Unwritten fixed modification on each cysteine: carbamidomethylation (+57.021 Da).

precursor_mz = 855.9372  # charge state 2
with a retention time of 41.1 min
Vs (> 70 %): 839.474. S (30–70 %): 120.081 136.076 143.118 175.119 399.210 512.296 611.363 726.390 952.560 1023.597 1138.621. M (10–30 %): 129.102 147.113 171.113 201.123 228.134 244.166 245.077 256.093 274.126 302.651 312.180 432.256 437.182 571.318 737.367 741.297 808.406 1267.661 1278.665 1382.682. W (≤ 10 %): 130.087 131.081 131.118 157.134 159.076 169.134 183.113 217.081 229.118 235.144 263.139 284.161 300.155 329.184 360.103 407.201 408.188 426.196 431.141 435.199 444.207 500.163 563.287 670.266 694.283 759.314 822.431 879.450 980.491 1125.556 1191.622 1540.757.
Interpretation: GLGTDEDAIIDVLSHR
Match probability: 99%
Chemical formula: C72H119N21O27
Bond coverage: 14 of 15
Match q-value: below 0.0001
Species: Echinococcus multilocularis
Order not shown by the fragments: G1-L2
Peak annotations:
internal-GT-CO: 131.081
a(2): 143.118
internal-GT: 159.076
b(2): 171.113
y(1): 175.119
internal-LS-H2O: 183.113
internal-LS: 201.123
internal-TD: 217.081
b(3): 228.134
internal-ID: 229.118
internal-DE: 245.077
internal-DAI: 300.155
y(2): 312.180
b(4): 329.184
internal-DED: 360.103
y(3): 399.210
b(5)-H2O: 426.196
internal-DEDA: 431.141
b(5): 444.207
y(4): 512.296
y(5): 611.363
b(7)-H2O: 670.266
y(6): 726.390
b(8)-H2O: 741.297
b(8): 759.314
y(7): 839.474
y(8): 952.560
y(9): 1023.597
y(10): 1138.621
y(11): 1267.661
y(12): 1382.682
y(14): 1540.757

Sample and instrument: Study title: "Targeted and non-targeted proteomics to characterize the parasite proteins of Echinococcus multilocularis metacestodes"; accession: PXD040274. The biological source of the sample is Echinococcus multilocularis. Enzyme used for proteolysis: trypsin. The spectra were recorded with HCD fragmentation.